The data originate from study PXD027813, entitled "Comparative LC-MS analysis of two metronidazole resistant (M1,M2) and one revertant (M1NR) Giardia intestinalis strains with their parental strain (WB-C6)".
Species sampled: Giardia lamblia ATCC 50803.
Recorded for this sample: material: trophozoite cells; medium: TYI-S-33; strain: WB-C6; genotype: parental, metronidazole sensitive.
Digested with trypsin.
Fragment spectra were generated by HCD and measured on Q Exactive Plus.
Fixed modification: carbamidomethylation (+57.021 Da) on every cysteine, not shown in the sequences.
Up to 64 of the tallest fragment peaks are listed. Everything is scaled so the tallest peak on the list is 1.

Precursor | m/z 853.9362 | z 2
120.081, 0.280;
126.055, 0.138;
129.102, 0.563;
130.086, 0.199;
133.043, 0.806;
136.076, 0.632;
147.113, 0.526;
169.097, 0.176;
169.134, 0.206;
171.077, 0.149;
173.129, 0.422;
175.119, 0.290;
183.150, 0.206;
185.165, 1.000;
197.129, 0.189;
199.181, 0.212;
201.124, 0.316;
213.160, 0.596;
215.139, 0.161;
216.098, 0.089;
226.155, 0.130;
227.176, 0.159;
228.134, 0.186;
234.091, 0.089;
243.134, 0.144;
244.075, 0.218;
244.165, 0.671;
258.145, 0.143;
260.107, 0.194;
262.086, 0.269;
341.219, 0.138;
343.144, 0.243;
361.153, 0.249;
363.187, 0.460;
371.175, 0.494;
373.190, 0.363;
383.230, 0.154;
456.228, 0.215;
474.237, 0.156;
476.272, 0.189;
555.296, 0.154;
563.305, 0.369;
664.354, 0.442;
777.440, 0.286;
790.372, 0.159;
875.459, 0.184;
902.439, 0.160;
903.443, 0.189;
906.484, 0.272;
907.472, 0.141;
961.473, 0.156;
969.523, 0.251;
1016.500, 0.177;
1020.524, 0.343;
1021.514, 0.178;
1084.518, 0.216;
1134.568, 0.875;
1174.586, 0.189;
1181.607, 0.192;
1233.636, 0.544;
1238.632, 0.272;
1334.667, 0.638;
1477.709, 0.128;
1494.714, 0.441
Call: IVCTVNNELTSLSEK
Conf.: 99%
Lower-ranked matches: nothing close
PTMs: only the fixed ones
Calculated monoisotopic mass: 1705.8557 Da
Protein match: Uridine kinase (GL50803_0016549, A8BIZ7)
Peptide ends: one end was not made by the enzyme
Order taken from the database: I1-V2, S13-E14
Ion assignments: 147.113 is y1 | 363.187 is y3 | 476.272 is y4 | 563.305 is y5 | 664.354 is y6 | 777.440 is y7 | 906.484 is y8 | 1020.524 is y9 | 1134.568 is y10 | 1233.636 is y11 | 1334.667 is y12 | 1494.714 is y13 | 213.160 is b2 | 373.190 is b3 | 474.237 is b4 | 129.102 is y1-H2O | 130.086 is y1-NH3 | 258.145 is y2-H2O | 456.228 is b4-H2O | 555.296 is b5-H2O | 185.165 is a2 | 173.129 is int TV-CO | 197.129 is int LT-H2O | 201.124 is int TV | 215.139 is int LT | 234.091 is int CT-CO | 243.134 is int EL | 244.075 is int CT-H2O | 260.107 is int VC | 262.086 is int CT | 343.144 is int VCT-H2O | 361.153 is int VCT | 133.043 is imm C(cam)